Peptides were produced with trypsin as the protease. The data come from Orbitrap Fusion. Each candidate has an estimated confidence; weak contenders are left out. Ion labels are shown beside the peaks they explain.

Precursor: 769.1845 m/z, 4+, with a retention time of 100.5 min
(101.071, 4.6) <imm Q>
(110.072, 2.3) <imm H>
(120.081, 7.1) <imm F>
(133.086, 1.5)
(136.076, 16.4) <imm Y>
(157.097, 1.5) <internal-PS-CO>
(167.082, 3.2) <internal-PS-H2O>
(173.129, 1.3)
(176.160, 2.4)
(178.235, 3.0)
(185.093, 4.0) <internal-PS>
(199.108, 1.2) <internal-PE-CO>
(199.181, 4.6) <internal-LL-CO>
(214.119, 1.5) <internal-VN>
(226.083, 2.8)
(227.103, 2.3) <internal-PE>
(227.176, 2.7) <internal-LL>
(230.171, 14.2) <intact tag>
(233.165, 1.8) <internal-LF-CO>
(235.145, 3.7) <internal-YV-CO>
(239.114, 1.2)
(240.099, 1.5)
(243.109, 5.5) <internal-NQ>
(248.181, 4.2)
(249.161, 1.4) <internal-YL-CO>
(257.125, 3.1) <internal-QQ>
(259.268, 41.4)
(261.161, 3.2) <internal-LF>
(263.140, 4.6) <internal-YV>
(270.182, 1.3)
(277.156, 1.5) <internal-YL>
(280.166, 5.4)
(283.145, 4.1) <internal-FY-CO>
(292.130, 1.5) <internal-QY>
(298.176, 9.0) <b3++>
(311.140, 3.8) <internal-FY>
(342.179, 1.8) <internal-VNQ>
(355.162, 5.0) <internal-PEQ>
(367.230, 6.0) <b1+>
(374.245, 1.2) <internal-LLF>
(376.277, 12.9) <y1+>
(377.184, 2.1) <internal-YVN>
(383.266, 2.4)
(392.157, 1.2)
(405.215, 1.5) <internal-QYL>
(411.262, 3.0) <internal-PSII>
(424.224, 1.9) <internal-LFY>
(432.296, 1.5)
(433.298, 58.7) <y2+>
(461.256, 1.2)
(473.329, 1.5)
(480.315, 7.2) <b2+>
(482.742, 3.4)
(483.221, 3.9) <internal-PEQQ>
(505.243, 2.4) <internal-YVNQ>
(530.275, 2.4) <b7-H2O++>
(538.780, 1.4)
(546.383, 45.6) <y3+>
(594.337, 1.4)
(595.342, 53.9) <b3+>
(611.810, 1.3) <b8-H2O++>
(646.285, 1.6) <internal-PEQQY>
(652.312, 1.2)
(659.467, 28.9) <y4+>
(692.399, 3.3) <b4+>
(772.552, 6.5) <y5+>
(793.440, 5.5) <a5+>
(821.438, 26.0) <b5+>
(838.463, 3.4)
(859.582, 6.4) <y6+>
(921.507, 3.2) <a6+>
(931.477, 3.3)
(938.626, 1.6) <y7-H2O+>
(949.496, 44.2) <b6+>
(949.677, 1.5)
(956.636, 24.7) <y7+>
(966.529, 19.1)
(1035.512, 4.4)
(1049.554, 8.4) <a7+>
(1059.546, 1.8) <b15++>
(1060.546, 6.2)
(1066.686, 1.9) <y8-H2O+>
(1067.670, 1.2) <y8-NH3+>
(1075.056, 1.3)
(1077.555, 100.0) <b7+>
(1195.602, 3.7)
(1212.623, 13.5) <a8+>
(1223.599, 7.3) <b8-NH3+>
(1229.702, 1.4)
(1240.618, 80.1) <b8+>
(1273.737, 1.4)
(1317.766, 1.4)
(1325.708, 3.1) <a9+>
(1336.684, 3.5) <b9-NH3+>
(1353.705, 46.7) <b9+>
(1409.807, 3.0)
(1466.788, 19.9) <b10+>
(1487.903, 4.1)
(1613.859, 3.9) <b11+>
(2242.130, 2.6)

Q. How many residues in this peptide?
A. A total of 22 residues.

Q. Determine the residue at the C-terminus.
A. Lysine (K)

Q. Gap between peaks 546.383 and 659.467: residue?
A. That is a gap of 113.084, so it matches leucine or isoleucine (L/I) (residue mass 113.084).

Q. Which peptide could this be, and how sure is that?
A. (+229.16)-HLDPEQQYLLFYVNQPSIIIGK(+229.16) (near certain)

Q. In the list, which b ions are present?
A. b1, b2, b3, b4, b5, b6, b7, b8, b9, b10, b11 and b15.

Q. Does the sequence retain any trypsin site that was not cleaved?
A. It has none.

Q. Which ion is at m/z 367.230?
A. Assignment for m/z 367.230: b1+, i.e. the first residue (H), charge 1+.